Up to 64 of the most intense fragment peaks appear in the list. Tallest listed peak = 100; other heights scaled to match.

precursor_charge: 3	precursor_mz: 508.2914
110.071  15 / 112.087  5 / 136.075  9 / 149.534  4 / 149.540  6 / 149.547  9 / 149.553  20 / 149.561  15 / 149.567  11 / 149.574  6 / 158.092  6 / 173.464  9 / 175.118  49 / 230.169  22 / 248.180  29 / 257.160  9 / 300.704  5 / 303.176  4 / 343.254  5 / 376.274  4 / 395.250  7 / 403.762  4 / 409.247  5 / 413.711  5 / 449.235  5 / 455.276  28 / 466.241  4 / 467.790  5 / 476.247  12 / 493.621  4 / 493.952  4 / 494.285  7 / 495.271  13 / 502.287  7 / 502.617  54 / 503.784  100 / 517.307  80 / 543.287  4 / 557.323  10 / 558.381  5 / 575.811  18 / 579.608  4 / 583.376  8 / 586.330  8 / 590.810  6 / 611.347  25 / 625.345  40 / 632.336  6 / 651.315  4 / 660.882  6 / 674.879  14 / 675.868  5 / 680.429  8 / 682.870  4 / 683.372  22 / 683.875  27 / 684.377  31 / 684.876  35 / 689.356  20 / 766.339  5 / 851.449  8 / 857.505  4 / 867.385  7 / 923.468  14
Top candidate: (tmt)-ITRPHGN(deam)SGVVR (99%)
PTMs: a TMT 6/10/11-plex tag on the N-terminus and deamidation on N7
Precursor neutral mass: 1521.852 Da
Order taken from the database: T2-R3, S8-G9
Identified fragments:
175.12 y1
517.31 y5
632.34 y6
689.36 y7
413.71 y8++
923.47 y9
590.81 y11++
343.25 b1
300.70 b3++
503.78 b7++
575.81 b9++
625.35 b10++
674.88 b11++
158.09 y1-NH3
257.16 y2-NH3
583.38 b3-NH3
680.43 b4-NH3
409.25 b5-NH3++
495.27 b7-NH3++
502.29 parent-H2O+++
502.62 parent-NH3+++
110.07 imm. H
112.09 imm. R-NH3
230.17 cleaved tag

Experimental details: The biological material was derived from Thermochaetoides thermophila. Sample details: strain: CGMCC 3.17990; material: mycelium; medium: CCM medium; time: 3 days growth; temperature: 30, 50 and 55 °C mixed in one TMT set; fraction: 17. Digested with trypsin. Spectra from Q Exactive Plus, fragmentation method HCD.